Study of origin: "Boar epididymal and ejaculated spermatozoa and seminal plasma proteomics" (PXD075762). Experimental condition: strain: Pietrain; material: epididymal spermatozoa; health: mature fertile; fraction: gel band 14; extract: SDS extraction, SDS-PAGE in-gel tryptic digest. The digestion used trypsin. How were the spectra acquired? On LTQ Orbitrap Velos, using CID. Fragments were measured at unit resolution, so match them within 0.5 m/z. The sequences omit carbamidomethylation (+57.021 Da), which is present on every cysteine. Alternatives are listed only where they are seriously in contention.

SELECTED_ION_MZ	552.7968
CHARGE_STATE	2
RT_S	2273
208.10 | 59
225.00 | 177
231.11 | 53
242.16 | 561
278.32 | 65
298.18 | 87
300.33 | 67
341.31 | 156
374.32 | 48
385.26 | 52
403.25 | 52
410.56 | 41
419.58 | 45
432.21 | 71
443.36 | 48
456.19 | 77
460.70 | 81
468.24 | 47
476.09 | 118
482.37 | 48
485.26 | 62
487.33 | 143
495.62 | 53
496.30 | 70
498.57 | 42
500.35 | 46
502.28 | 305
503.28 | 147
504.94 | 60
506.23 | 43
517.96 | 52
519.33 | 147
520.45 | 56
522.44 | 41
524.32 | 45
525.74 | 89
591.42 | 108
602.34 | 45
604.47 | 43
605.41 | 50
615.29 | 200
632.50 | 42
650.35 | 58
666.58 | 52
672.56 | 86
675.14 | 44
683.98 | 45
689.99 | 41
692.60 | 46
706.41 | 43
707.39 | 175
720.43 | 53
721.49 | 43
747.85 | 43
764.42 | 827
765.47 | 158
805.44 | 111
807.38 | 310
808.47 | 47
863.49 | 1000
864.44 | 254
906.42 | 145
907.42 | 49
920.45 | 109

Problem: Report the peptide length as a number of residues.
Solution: 10 amino acid residues.

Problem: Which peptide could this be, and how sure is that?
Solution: LQVGGFEQAR [highly likely, 90%]

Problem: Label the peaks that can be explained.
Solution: 374.32 y3; 503.28 y4; 650.35 y5; 707.39 y6; 764.42 y7; 863.49 y8; 432.21 y8++; 496.30 y9++; 242.16 b2; 341.31 b3; 602.34 b6; 485.26 y4-H2O; 487.33 y9-H2O++; 765.47 y7 isotope; 864.44 y8 isotope

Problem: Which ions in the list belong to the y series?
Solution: y3, y4, y5, y6, y7, y8 and y9.

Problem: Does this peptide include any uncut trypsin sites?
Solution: Zero.